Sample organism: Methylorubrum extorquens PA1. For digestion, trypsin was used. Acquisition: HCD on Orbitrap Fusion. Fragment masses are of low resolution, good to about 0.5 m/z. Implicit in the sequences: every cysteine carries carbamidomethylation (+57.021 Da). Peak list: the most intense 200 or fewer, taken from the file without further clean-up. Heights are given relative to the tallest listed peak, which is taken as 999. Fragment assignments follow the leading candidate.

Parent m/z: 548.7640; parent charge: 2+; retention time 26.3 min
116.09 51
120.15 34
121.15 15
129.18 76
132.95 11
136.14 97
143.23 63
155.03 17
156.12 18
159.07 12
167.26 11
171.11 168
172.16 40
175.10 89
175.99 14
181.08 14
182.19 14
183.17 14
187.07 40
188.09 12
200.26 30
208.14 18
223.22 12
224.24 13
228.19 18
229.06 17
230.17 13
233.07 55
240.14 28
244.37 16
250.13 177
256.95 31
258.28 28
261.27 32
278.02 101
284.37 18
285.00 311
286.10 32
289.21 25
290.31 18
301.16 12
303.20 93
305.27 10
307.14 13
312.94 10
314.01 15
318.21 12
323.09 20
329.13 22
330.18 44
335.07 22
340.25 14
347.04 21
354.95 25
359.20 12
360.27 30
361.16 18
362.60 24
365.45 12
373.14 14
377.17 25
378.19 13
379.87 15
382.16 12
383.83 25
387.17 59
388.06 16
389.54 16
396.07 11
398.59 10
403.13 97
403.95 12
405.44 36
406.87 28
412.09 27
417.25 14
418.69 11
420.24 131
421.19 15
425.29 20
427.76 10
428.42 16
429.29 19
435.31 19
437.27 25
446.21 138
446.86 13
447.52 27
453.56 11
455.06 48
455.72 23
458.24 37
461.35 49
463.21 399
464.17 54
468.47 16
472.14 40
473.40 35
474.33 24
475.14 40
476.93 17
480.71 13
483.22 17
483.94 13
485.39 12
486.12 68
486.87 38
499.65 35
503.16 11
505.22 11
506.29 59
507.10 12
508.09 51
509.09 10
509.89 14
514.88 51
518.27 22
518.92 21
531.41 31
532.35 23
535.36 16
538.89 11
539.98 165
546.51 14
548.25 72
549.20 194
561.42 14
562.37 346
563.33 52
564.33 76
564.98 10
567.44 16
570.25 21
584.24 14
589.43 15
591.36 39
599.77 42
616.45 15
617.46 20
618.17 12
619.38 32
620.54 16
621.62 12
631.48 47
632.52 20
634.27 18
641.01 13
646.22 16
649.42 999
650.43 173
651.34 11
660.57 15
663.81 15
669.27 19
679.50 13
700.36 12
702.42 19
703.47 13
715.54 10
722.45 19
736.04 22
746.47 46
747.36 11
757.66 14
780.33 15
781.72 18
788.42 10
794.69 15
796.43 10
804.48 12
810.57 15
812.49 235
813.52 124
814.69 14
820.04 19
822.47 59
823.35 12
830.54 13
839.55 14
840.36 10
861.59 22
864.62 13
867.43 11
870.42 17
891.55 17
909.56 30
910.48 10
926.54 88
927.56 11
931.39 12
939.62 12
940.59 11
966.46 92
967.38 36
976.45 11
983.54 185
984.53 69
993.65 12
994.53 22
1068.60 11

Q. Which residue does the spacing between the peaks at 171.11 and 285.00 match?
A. A difference of 113.89 is observed; it matches asparagine (N), residue mass 114.04.

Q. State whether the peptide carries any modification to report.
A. No modifications to list.

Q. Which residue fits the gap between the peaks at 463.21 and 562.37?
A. The two peaks differ by 99.16; this matches valine (V), residue mass 99.07.

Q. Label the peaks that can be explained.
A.
175.10 → y1
303.20 → y2
463.21 → y3
562.37 → y4
649.42 → y5
812.49 → y6
926.54 → y7
983.54 → y8
171.11 → b2
285.00 → b3
446.21 → y3-NH3
966.46 → y8-NH3
518.27 → b5-NH3
143.23 → a2
420.24 → a4
539.98 → precursor-H2O++
136.14 → imm. Y
464.17 → y3 13C
563.33 → y4 13C
650.43 → y5 13C
813.52 → y6 13C
927.56 → y7 13C
967.38 → y8-NH3 13C
984.53 → y8 13C

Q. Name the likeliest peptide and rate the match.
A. LGNYSVCQR (very high, 99%)

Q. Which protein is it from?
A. Glutathione-dependent formaldehyde dehydrogenase (KEC54_07945, A0AAX3WKY8), residues 98 to 106; the same sequence is also encoded elsewhere (other genes: 1).

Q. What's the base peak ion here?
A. The ion y5 accounts for m/z 649.42: the last 5 residues (SVCQR), charge 1+.

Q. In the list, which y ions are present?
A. y1, y2, y3, y4, y5, y6, y7 and y8.